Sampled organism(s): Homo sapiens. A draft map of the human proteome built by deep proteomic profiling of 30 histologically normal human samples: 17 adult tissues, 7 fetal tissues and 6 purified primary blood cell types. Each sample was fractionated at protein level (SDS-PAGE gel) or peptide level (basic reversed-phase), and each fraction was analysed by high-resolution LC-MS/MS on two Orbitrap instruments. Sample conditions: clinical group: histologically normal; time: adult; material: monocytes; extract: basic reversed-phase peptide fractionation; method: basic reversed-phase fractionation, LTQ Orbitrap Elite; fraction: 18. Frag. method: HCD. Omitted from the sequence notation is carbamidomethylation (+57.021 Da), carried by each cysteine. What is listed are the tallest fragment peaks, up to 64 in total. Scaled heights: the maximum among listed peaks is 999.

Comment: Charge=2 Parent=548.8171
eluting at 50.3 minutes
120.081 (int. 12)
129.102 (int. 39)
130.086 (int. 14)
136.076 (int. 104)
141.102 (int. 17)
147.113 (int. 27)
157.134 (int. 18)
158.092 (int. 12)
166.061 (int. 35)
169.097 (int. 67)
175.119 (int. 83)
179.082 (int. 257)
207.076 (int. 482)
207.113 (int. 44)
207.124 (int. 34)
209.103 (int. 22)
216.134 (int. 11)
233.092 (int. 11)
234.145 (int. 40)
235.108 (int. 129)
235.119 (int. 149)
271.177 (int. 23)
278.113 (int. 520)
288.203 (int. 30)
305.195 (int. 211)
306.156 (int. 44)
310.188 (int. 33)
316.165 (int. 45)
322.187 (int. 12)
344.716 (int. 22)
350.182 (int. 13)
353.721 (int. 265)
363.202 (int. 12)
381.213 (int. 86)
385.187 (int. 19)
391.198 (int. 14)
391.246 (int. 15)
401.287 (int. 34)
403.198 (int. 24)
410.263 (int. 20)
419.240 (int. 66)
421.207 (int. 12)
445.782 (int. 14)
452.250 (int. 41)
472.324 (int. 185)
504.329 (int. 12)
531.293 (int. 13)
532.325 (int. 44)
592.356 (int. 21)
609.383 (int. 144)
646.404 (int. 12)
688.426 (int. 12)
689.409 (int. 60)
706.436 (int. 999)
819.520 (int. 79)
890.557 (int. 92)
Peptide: [Carbamyl]-YALPHAILR - 0.99
Elemental formula: C51H81N15O12
Monoisotopic mass: 1095.6189 Da
Error: +0.7 ppm
Matched intensity: 83%
Peak identities: imm(Y) = 136.08, y1-NH3 = 158.09, y1 = 175.12, a1 = 179.08, b1 = 207.08, internal PH-CO = 207.12, internal HA = 209.10, internal PH = 235.12, y2-NH3 = 271.18, b2 = 278.11, y2 = 288.20, y5²⁺ = 305.20, internal PHA = 306.16, internal HAI = 322.19, y6²⁺ = 353.72, a3 = 363.20, b3 = 391.20, y3 = 401.29, y7²⁺ = 410.26, internal ALPH = 419.24, y8²⁺ = 445.78, y4 = 472.32, internal PHAIL = 532.33, y5-NH3 = 592.36, y5 = 609.38, y6-NH3 = 689.41, y6 = 706.44, y7 = 819.52, y8 = 890.56